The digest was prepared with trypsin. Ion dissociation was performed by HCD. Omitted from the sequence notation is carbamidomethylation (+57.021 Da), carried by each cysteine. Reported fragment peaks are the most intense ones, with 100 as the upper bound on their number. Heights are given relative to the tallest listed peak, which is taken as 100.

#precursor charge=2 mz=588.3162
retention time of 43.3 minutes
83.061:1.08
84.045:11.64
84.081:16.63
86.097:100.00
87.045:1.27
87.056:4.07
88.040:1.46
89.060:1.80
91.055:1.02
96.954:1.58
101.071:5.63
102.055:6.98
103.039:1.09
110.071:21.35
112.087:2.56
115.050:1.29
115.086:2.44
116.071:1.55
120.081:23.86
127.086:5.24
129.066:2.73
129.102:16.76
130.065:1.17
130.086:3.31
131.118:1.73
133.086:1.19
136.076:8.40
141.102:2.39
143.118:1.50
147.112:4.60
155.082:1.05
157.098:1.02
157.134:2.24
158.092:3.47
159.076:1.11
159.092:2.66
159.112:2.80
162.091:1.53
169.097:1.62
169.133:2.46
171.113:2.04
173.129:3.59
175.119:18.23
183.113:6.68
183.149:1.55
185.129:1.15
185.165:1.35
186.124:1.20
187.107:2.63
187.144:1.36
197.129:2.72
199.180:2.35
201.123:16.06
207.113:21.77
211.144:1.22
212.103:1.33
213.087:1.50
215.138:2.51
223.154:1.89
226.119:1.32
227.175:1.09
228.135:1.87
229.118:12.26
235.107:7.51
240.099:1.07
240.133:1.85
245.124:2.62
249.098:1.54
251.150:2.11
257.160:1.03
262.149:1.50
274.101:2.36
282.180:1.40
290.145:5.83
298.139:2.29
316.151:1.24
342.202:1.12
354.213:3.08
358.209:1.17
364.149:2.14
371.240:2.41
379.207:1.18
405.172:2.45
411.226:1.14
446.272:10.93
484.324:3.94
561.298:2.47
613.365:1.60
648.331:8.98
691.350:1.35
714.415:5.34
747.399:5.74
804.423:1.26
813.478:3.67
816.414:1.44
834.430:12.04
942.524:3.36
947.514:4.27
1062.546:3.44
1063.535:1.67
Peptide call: IDISVSDALSR (very high)
Formula: C49H86N14O19; Mass error: -1.3 ppm; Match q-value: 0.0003; Measured neutral mass: 1174.618 Da
Assigned peaks: y1 (175.119), y2 (262.149), y4 (446.272), y5 (561.298), y6 (648.331), y7 (747.399), y8 (834.430), y9 (947.514), y10 (1062.546), b2 (229.118), b3 (342.202), y1-NH3 (158.092), y2-NH3 (245.124), y3-NH3 (358.209), y8-H2O (816.414), b4-H2O (411.226), a2 (201.123), internal AL-CO (157.134), internal SV-CO (159.112), internal SV-H2O (169.097), internal AL (185.129), internal SV (187.107), internal SDA (274.101), internal DIS-H2O (298.139), internal DIS (316.151), Imm-L/I (86.097), Imm-D (88.040), Imm-R-NH3 (112.087)
Likely also present: SFEVTELPVR, 2+, precursor 588.82. Ions: b2 (235.107), b3 (364.149), y3 (371.240), y4 (484.324), y5 (613.365), y6 (714.415), y7 (813.478), y8 (942.524)